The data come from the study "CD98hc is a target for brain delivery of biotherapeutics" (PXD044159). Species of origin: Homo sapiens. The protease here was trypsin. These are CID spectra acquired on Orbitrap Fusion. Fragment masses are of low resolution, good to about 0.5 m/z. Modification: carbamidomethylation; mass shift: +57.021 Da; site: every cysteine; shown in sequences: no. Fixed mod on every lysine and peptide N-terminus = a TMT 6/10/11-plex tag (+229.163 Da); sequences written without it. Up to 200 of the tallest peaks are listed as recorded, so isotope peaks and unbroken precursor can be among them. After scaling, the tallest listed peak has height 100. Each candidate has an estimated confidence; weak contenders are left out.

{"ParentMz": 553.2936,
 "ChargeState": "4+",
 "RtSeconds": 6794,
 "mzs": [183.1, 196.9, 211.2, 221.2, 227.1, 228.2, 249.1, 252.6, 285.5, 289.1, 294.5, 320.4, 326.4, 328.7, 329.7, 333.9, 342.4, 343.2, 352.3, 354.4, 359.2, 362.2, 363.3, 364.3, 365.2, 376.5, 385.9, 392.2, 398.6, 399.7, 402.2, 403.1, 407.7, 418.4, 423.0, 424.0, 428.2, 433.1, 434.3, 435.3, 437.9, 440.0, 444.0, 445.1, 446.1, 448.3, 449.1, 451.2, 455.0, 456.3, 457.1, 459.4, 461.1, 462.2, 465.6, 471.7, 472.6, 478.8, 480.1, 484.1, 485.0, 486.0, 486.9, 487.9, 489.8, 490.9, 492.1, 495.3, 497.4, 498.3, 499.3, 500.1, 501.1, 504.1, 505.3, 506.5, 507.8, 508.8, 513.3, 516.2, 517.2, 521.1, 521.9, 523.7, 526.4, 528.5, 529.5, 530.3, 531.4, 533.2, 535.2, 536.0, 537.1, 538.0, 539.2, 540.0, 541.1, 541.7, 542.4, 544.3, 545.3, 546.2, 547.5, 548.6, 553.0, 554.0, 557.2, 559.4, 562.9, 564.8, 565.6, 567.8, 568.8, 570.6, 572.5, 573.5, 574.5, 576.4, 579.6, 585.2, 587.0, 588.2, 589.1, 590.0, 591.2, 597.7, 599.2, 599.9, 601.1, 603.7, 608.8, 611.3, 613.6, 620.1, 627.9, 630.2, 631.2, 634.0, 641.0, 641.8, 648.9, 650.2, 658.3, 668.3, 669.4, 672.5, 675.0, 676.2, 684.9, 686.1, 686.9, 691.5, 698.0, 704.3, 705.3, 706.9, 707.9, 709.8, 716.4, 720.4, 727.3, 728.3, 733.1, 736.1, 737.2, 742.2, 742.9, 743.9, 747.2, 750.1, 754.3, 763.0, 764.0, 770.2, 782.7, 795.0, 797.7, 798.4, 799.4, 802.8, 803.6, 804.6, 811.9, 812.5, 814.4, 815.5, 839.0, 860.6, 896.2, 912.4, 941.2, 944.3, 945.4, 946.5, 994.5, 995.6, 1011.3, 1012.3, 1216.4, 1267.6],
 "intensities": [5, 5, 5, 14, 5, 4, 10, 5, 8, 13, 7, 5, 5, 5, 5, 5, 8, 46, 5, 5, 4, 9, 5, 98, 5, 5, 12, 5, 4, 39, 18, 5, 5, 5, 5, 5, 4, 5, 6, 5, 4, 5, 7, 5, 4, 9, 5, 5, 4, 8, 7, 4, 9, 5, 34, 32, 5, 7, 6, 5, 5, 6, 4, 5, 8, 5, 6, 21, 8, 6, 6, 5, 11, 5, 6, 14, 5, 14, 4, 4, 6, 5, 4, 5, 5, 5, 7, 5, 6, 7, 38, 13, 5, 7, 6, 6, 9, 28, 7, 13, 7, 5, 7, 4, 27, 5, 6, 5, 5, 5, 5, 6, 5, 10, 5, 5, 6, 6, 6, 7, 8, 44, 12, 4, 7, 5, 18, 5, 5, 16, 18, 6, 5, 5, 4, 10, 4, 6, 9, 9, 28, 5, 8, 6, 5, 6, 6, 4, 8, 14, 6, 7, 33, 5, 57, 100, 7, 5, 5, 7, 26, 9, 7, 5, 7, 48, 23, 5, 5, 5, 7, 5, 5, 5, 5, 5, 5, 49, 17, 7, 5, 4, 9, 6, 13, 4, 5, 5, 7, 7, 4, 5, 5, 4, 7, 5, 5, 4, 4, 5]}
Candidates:
* AESAPLPVSADDTPEVLNR (99%)
Calculated monoisotopic mass: 2209.1429 Da | Mass error: +1.1 ppm | Explained intensity: 34% | Backbone bonds with an ion: 13 of 18 | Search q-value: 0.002 | From protein: Phosphatidate cytidylyltransferase 2 (CDS2, O95674) | Protein positions: 39-57 | Species: Homo sapiens | Measured neutral mass: 2209.145 Da
Peak labels: 289.1 = y2; 343.2 = b5++; 364.3 = y6++; 399.7 = b6++; 402.2 = y3; 403.1 = y3 iso1; 501.1 = y4; 517.2 = b3; 541.7 = b9++; 588.2 = b4; 589.1 = b4 iso1; 608.8 = y11++; 630.2 = y5; 631.2 = y5 iso1; 658.3 = y12++; 698.0 = y13-H2O++; 706.9 = y13++; 727.3 = y6; 728.3 = y6 iso1; 742.2 = b13++; 798.4 = b6; 799.4 = b6 iso1; 811.9 = y15++; 994.5 = b8; 995.6 = b8 iso1; 1267.6 = b11